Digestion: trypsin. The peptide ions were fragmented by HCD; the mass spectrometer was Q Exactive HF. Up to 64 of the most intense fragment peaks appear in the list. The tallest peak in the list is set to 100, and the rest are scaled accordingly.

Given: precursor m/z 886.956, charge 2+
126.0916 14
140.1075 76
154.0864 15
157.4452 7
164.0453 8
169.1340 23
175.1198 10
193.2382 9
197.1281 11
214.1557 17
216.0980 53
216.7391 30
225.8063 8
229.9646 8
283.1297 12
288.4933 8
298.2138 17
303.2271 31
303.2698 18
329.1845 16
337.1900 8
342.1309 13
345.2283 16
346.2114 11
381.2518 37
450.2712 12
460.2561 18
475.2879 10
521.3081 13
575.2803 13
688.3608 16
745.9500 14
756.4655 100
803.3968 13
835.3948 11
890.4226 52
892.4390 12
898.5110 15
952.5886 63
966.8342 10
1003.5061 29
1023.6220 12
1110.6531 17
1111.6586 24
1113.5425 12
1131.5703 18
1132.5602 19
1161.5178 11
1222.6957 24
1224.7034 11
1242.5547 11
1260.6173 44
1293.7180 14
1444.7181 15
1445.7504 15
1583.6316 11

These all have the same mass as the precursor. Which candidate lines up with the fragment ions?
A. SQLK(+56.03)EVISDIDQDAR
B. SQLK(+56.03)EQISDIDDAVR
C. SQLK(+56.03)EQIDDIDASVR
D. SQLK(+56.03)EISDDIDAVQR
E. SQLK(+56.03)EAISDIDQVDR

Option B: SQLK(+56.03)EQISDIDDAVR. Matched ions (b and y): 6 for A, 13 for B, 9 for C, 6 for D and 6 for E.

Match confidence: fairly high, 90%
Peaks accounted for: 175.1198 [y1], 216.0980 [b2], 329.1845 [b3], 345.2283 [y3], 460.2561 [y4], 575.2803 [y5], 688.3608 [y6], 803.3968 [y7], 890.4226 [y8], 1003.5061 [y9], 1113.5425 [y10-H2O], 1131.5703 [y10], 1260.6173 [y11], 1444.7181 [y12]